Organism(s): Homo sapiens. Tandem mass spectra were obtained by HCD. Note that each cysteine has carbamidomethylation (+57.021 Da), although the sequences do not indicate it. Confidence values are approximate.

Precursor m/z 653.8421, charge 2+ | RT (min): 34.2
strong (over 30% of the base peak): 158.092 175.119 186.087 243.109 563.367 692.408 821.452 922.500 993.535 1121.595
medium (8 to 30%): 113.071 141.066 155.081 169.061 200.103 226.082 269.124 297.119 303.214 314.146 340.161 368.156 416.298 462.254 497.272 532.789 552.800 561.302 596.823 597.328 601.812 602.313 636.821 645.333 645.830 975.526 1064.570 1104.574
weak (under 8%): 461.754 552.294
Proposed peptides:
  NAGAATEEFIKR	very high
Mods: none; Theoretical neutral mass: 1305.6677 Da; Intensity explained: 90%; From protein: Fructose-bisphosphate aldolase C (ALDOC, P09972); Residues: 320-331; Protein's organism: Homo sapiens; Order not shown by the fragments: none
Identified fragments: 158.092: a2, 169.061: b2-NH3, 175.119: y1, 186.087: b2, 200.103: internal AGA, 226.082: b3-NH3, 243.109: b3, 297.119: b4-NH3, 303.214: y2, 314.146: b4, 368.156: b5-NH3, 416.298: y3, 461.754: y7++, 497.272: y8++, 532.789: y9++, 552.294: y10-H2O++, 552.800: y10-H2O++ M+1, 561.302: y10++, 563.367: y4, 596.823: y11++, 597.328: y11++ M+1, 645.333: parent-NH3++, 645.830: parent-NH3++ M+1, 692.408: y5, 821.452: y6, 922.500: y7, 975.526: y8-H2O, 993.535: y8, 1064.570: y9, 1104.574: y10-NH3, 1121.595: y10